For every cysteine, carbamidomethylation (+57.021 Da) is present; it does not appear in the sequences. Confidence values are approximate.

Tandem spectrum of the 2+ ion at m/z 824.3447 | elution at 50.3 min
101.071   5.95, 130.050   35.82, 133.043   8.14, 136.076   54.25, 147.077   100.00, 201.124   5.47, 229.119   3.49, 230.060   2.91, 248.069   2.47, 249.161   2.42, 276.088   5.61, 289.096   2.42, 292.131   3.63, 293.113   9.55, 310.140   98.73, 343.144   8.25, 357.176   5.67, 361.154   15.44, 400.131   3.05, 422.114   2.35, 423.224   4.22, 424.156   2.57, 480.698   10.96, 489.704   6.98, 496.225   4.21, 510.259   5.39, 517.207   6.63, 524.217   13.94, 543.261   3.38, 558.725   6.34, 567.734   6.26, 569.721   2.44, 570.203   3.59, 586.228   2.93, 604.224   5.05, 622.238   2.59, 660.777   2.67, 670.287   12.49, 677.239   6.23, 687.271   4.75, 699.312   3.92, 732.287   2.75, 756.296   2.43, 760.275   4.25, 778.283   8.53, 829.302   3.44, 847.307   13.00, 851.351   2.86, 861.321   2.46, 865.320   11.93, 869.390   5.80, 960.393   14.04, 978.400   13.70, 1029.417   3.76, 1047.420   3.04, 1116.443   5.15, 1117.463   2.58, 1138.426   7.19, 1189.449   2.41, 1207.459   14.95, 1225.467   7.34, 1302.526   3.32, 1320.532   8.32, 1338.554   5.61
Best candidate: VEQCCTSICSLYQ [0.99]
Calculated monoisotopic mass: 1646.6739 Da
Error: +0.6 ppm
Intensity explained: 81%
Bond coverage: 11 of 12
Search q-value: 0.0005
Neutral mass: 1646.675 Da
Stretches of unproven order: V1-E2
Peak annotations: imm(Q) = 101.071 | y1-17 = 130.050 | imm(C(cam)) = 133.043 | imm(Y) = 136.076 | y1 = 147.077 | a2 = 201.124 | b2 = 229.119 | internal CS-18 = 230.060 | internal CS = 248.069 | internal QC = 289.096 | y2-18 = 292.131 | y2-17 = 293.113 | y2 = 310.140 | internal SIC-18 = 343.144 | b3 = 357.176 | internal SIC = 361.154 | internal CCT = 422.114 | y3 = 423.224 | y4 = 510.259 | b4 = 517.207 | internal CSLY = 524.217 | y5 = 670.287 | b5 = 677.239 | b6-18 = 760.275 | b6 = 778.283 | b7-18 = 847.307 | b7 = 865.320 | b8-18 = 960.393 | b8 = 978.400 | b9 = 1138.426 | b10-18 = 1207.459 | b10 = 1225.467 | b11-18 = 1320.532 | b11 = 1338.554

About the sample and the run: Sample organism: Homo sapiens. Sample details: genotype: wild type. Keep in mind that nobody digested this sample with a protease before measuring it. Data acquired on Orbitrap Exploris 480.